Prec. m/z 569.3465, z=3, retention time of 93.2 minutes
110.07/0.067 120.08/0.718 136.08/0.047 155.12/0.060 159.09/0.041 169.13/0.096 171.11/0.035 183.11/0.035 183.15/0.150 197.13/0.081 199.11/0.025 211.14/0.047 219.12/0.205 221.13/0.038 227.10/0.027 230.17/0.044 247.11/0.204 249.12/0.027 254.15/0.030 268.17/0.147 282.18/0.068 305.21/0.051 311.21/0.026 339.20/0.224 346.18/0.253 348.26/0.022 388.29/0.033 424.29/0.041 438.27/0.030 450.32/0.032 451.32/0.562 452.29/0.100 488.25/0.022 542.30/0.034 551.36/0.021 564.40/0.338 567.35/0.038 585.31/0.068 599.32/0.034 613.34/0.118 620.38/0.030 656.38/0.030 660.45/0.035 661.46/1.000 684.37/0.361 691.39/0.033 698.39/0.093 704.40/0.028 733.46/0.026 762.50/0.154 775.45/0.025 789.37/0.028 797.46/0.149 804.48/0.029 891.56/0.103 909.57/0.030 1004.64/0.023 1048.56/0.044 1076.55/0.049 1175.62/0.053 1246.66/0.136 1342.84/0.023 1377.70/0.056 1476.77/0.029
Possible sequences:
  M[Oxidation]VVPVAALFTPLK[TMTpro] | very high, 99%
Mods: oxidation on M1 and a TMTpro tag on K13 | Calculated monoisotopic mass: 1705.0173 Da | Share of listed intensity explained: 81% | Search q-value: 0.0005 | Protein: Protein transport protein SEC23 (Sec23a, F7F6X6) | Location: 34-46 | Protein's organism: Rattus norvegicus | Observed mass: 1705.018 Da
Peaks accounted for:
- 451.32: y1
- 564.40: y2
- 661.46: y3
- 762.50: y4
- 909.57: y5
- 247.11: b2
- 346.18: b3
- 542.30: b5
- 613.34: b6
- 684.37: b7
- 797.46: b8
- 891.56: y5-H2O
- 1004.64: y6-H2O
- 1342.84: y10-H2O
- 183.11: b2-CH4SO
- 282.18: b3-CH4SO
- 620.38: b7-CH4SO
- 733.46: b8-CH4SO
- 219.12: a2
- 656.38: a7
- 169.13: internal VP-CO
- 171.11: internal VA
- 183.15: internal PL-CO
- 197.13: internal VP
- 199.11: internal TP
- 211.14: internal PL
- 221.13: internal FT-CO
- 249.12: internal FT
- 268.17: internal PVA
- 339.20: internal PVAA
- 452.29: internal PVAAL
- 120.08: immonium F
- 305.21: intact tag

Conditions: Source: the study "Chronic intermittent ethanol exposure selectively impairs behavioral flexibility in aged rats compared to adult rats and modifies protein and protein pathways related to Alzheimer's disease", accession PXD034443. Source organism: Rattus norvegicus. Sample details: material: hippocampus; time: young adult (8 weeks old at start); tmt mix: ethanol gavage and water gavage rats; fraction: 19. Proteolysis: trypsin. Acquisition was done on Q Exactive HF.